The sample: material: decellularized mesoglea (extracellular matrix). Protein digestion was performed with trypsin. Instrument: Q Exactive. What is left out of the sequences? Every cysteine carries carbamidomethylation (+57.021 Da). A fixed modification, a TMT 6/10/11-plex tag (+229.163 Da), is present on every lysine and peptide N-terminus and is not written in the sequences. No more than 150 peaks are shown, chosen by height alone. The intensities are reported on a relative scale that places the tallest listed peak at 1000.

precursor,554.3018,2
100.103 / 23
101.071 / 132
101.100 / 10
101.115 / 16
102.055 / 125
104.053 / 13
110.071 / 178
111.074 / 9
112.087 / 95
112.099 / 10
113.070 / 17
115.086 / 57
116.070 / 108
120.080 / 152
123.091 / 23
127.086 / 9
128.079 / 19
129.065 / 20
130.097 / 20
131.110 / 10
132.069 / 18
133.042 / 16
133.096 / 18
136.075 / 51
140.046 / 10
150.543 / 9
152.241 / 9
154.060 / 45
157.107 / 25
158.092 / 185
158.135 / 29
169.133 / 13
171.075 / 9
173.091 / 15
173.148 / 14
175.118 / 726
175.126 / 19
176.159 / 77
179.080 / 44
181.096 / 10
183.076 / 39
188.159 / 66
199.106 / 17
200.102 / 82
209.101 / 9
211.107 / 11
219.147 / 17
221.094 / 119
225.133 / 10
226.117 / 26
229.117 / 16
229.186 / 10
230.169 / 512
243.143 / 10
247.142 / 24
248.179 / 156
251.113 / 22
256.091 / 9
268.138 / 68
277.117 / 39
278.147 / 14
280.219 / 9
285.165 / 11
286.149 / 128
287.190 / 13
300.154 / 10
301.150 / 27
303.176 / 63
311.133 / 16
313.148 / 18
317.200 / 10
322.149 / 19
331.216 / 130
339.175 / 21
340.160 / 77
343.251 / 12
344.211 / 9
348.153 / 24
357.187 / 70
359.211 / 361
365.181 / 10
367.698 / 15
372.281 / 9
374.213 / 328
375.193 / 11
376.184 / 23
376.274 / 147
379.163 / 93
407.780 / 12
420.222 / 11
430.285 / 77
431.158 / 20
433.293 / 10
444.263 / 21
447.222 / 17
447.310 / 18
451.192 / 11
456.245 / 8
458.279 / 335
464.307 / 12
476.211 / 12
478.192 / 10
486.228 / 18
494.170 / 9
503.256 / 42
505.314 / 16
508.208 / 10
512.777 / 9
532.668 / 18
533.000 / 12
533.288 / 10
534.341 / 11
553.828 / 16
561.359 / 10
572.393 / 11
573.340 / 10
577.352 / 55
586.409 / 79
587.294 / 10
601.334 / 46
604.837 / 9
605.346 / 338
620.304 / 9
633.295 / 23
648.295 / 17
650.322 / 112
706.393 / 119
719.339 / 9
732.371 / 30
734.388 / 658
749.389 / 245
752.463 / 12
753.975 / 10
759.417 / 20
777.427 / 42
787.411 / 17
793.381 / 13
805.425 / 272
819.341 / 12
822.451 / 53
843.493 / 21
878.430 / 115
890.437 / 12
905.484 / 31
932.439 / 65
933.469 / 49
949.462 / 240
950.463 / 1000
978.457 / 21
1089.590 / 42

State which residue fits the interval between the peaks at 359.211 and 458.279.
A gap of 99.068 fits valine (V), residue mass 99.068.

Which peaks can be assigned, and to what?
175.118  y1 +R
303.176  y2 +Q
374.213  y3 +A
503.256  y4 +E
650.322  y5 +F
749.389  y6 +V
359.211  b1 +E
458.279  b2 +V
605.346  b3 +F
734.388  b4 +E
805.425  b5 +A
157.107  y1-H2O
158.092  y1-NH3
285.165  y2-H2O
286.149  y2-NH3
357.187  y3-NH3
486.228  y4-NH3
633.295  y5-NH3
787.411  b5-H2O
331.216  a1
430.285  a2
577.352  a3
706.393  a4
777.427  a5
200.102  int(AQ)
219.147  int(VF-CO)
247.142  int(VF)
277.117  int(FE)
348.153  int(FEA)
376.184  int(VFE)
447.222  int(VFEA)
476.211  int(FEAQ)
101.071  immonium Q
102.055  immonium E
112.087  immonium R-NH3
120.080  immonium F
230.169  intact tag

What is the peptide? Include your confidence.
EVFEAQR [99%]